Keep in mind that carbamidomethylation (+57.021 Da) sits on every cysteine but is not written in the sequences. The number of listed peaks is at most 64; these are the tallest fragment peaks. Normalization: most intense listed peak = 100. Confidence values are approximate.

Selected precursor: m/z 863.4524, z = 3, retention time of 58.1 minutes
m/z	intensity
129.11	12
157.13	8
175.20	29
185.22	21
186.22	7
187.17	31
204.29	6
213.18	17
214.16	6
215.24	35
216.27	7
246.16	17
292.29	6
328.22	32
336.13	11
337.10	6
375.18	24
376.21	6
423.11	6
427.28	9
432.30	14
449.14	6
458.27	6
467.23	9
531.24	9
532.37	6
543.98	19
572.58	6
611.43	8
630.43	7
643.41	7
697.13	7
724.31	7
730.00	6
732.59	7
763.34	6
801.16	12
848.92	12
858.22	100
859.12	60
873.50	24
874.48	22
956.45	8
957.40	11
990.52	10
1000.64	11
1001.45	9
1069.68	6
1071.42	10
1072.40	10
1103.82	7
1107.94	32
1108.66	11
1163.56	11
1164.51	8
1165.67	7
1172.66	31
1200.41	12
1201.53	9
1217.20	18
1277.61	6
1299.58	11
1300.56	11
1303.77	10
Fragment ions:
mz,ion
175.20,y(1)
246.16,y(2)
375.18,y(3)
1103.82,y(21)²⁺
611.43,b(5)
873.50,b(7)
543.98,b(9)²⁺
801.16,b(15)²⁺
1000.64,b(19)²⁺
1107.94,b(21)²⁺
157.13,y(1)-H2O
1069.68,b(9)-NH3
129.11,a(1)
1163.56,b(22)-NH3²⁺ or b(22)-H2O²⁺
376.21,y(3) 13C
Potential peptides:
#1 RILVEFDGRPSASTALQTGVDEAR: 90%
Mods: none
Calculated monoisotopic mass: 2587.3354 Da
Error: -0.0 ppm
Bonds covered: 9 of 23
Precursor neutral mass: 2587.335 Da
Order not fixed by the main ion series: R1-L3, V4-E5, F6-D7, G8-R9, P10-A15, L16-G19, V20-D21

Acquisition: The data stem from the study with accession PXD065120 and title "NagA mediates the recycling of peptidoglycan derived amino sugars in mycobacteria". The origin of the sample is Mycolicibacterium smegmatis. Sample conditions: material: whole cells; medium: Middlebrook 7H9; time: mid-exponential phase (OD600 0.8); genotype: wild type. The digest was prepared with trypsin. Data were collected on Orbitrap Fusion. MS2 resolution: low (0.5 m/z tolerance).